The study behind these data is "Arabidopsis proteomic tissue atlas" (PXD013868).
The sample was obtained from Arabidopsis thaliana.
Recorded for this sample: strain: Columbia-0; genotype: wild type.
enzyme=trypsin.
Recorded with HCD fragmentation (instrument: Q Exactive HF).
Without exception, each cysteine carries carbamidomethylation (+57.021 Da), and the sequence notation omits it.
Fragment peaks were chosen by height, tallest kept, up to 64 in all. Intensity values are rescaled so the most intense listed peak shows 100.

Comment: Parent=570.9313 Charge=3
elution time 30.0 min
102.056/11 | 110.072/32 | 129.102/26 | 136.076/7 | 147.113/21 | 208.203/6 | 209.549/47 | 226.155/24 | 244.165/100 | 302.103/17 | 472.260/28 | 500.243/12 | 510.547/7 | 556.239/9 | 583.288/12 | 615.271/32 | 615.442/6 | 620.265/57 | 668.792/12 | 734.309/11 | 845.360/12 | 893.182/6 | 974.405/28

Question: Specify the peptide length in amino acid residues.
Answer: Residue count: 14.

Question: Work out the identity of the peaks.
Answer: [(102.056, "imm. E"), (110.072, "imm. H"), (129.102, "y(1)-H2O+"), (147.113, "y(1)+"), (226.155, "y(2)-H2O+"), (244.165, "y(2)+"), (472.260, "y(4)+"), (500.243, "b(4)+"), (556.239, "b(9)++"), (583.288, "y(5)-NH3+"), (615.271, "b(5)+"), (620.265, "b(10)++"), (668.792, "b(11)++"), (734.309, "b(12)++"), (845.360, "b(7)+"), (974.405, "b(8)+")]

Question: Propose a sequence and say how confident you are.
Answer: RLDDDTEEHQPMPK
Assignment confidence: almost certain, 99%